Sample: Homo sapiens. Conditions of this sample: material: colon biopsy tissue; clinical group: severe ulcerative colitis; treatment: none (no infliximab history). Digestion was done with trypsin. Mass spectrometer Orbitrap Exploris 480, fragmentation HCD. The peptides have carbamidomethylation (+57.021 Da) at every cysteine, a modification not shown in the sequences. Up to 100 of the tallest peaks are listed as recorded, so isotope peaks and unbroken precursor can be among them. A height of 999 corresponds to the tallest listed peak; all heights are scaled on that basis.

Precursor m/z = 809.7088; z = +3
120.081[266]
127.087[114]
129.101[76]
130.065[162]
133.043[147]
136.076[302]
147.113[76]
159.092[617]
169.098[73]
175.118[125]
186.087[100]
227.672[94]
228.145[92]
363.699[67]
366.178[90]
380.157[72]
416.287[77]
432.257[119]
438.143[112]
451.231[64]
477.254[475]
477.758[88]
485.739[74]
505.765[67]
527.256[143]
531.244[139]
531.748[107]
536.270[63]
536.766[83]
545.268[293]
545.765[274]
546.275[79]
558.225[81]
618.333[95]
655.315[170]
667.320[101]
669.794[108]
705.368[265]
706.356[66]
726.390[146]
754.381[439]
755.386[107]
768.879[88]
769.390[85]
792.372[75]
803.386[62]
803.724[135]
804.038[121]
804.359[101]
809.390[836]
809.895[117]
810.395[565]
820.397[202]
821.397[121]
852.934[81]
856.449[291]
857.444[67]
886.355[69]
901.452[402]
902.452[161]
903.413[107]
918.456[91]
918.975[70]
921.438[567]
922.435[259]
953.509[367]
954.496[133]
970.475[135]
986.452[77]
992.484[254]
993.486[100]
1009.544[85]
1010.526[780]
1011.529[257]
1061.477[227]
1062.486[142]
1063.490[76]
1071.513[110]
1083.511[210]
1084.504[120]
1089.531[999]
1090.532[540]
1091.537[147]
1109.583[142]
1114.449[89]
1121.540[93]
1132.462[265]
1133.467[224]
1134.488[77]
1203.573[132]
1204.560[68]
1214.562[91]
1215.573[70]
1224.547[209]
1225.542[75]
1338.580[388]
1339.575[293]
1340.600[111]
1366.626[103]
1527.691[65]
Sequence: ARPSDQVFCYNPATDSWSAVR (confidence 0.99)
Modifications: only the fixed ones | Elemental formula: C105H155N31O34S | Mass error: -1.1 ppm | Matched intensity: 55% | Protein: Kelch repeat and BTB domain-containing protein 11 (KBTBD11, O94819) | Residues: 376-396 | Taxon: Homo sapiens | Precursor neutral mass: 2426.105 Da | Order taken from the database: A1-R2, P3-D5, S18-V20
Assigned peaks: 175.118 y1+, 432.257 y4+, 618.333 y5+, 705.368 y6+, 820.397 y7+, 921.438 y8+, 992.484 y9+, 1089.531 y10+, 545.268 y10++, 1203.573 y11+, 1366.626 y12+, 228.145 b2+, 527.256 b5+, 655.315 b6+, 754.381 b7+, 901.452 b8+, 451.231 b8++, 1061.477 b9+, 531.244 b9++, 1224.547 b10+, 1338.580 b11+, 669.794 b11++, 804.359 b14++, 1071.513 y10-H2O+, 536.270 y10-H2O++, 726.390 a7+, 804.038 precursor-NH3+++, 169.098 int PA, 438.143 int CYN, 120.081 immonium F, 133.043 immonium C(cam), 136.076 immonium Y, 159.092 immonium W, 531.748 b9++ iso1, 545.765 y10++ iso1, 755.386 b7+ iso1, 821.397 y7+ iso1, 902.452 b8+ iso1, 922.435 y8+ iso1, 993.486 y9+ iso1, 1062.486 b9+ iso1, 1063.490 b9+ iso2, 1090.532 y10+ iso1, 1091.537 y10+ iso2, 1225.542 b10+ iso1, 1339.575 b11+ iso1